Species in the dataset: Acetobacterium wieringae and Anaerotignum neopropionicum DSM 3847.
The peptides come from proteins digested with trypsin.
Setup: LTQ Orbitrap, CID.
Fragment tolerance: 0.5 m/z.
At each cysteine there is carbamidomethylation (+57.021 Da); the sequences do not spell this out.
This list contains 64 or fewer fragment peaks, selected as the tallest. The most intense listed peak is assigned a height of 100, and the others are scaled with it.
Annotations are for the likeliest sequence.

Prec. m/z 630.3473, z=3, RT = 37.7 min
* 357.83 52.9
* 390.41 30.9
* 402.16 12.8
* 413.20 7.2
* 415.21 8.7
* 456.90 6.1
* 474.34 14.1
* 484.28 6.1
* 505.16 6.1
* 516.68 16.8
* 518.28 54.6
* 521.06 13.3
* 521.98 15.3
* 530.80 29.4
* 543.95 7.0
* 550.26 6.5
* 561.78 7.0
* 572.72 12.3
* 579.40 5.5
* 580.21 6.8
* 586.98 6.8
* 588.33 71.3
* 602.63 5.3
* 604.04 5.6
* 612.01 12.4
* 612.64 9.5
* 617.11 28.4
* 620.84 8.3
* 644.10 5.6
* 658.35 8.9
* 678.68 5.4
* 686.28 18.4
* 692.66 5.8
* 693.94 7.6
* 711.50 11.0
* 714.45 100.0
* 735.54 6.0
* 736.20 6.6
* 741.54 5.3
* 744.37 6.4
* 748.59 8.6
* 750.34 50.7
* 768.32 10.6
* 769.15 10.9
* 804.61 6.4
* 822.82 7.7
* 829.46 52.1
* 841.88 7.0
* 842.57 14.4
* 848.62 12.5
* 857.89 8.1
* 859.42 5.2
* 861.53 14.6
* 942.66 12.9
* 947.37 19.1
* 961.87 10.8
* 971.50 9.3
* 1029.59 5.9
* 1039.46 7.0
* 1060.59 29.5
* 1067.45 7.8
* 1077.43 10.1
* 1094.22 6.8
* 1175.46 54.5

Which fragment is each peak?
390.41 [y(4)], 518.28 [y(6)], 617.11 [y(7)], 714.45 [y(8)], 357.83 [y(8)^2], 829.46 [y(9)], 415.21 [y(9)^2], 942.66 [y(10)], 735.54 [b(7)], 848.62 [b(8)], 947.37 [b(9)], 474.34 [b(9)^2], 1060.59 [b(10)], 530.80 [b(10)^2], 1175.46 [b(11)], 588.33 [b(11)^2], 686.28 [b(13)^2], 750.34 [b(15)^2], 857.89 [b(18)^2]

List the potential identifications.
1) ANELGHIIVLDPVGAGASR (confident)